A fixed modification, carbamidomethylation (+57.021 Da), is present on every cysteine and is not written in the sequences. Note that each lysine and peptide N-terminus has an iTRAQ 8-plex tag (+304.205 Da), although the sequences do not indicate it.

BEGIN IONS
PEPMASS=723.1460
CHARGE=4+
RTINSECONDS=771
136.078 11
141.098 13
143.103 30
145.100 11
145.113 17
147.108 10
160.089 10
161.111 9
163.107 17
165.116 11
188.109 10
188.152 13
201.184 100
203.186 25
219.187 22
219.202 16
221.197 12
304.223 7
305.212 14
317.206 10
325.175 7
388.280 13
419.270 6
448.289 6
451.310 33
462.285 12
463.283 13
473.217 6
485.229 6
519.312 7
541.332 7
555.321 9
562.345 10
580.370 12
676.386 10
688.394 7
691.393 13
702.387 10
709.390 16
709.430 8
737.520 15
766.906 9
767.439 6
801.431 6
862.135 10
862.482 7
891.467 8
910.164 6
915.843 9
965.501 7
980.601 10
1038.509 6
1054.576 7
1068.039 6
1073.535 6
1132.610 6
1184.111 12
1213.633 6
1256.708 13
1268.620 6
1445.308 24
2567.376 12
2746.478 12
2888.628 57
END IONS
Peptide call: KGEGEFFESEKEEK
Match probability: 99%
Calculated mass: 2888.5842 Da | Precursor error: -10.1 ppm | Intensity explained: 22% | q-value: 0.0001 | Stretches of unproven order: G2-E3, S9-K11
Fragment assignments: 451.310 y1+ | 580.370 y2+ | 709.390 y3+ | 737.520 b1+ | 462.285 b3++ | 980.601 b4+ | 555.321 b5++ | 1256.708 b6+ | 702.387 b7++ | 766.906 b8++ | 562.345 y2-H2O+ | 691.393 y3-H2O+ | 1068.039 y13-H2O++ | 801.431 b9-H2O++ | 305.212 whole tag

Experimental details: Organism: Arachis hypogaea. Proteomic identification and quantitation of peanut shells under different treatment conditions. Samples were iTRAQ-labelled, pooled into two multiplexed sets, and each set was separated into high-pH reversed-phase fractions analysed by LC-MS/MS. Experimental condition: run type: fraction series; material: shell; extract: high-pH reversed-phase peptide fraction; itraq channels: mixed treatment conditions. The enzyme used for digestion was trypsin. The measurements were made on TripleTOF 5600.